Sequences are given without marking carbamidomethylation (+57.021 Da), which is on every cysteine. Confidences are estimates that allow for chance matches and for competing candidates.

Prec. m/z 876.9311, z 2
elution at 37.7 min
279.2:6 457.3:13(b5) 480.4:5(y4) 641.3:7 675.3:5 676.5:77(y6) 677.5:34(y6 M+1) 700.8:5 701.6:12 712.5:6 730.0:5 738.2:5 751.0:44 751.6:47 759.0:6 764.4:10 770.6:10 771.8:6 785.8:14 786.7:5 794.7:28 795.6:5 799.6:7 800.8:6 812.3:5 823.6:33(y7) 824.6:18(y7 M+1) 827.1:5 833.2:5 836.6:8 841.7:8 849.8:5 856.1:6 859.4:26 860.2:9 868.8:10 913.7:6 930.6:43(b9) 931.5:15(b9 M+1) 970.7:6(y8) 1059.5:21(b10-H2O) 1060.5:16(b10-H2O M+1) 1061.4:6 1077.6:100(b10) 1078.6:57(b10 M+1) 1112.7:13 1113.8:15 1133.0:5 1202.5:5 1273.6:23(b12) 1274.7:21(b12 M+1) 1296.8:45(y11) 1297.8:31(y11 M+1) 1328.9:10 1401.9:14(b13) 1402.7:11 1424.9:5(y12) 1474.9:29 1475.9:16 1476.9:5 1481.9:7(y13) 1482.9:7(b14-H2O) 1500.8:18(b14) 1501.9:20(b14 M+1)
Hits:
- SIAGQPNDFFPVQVSF (0.99)
Modifications: none
Calculated monoisotopic mass: 1751.8519 Da
Precursor error: -2.4 ppm
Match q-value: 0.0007
From protein: Coatomer subunit delta (ARCN1, P48444)
Position in protein: 457-472
Measured neutral mass: 1751.848 Da
Order taken from the database: S1-A3, P6-D8, P11-V12, S15-F16

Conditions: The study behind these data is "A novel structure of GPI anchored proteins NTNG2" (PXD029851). This one is from Homo sapiens. HA-NTNG2 expressed in Expi293F cells, released by PI-PLC, affinity-purified, SDS-PAGE, in-gel chymotrypsin digestion; nano reversed-phase C18 LC-MS/MS on LTQ Orbitrap Velos. Sample details: strain: Expi293F; material: purified protein from PI-PLC-released cell supernatant; genotype: transient expression of HA-NTNG2; extract: HA affinity purification, in-gel chymotrypsin digest. The peptides come from proteins digested with chymotrypsin. Data were collected on LTQ Orbitrap Velos. Expect fragment mass errors of up to 0.5 m/z.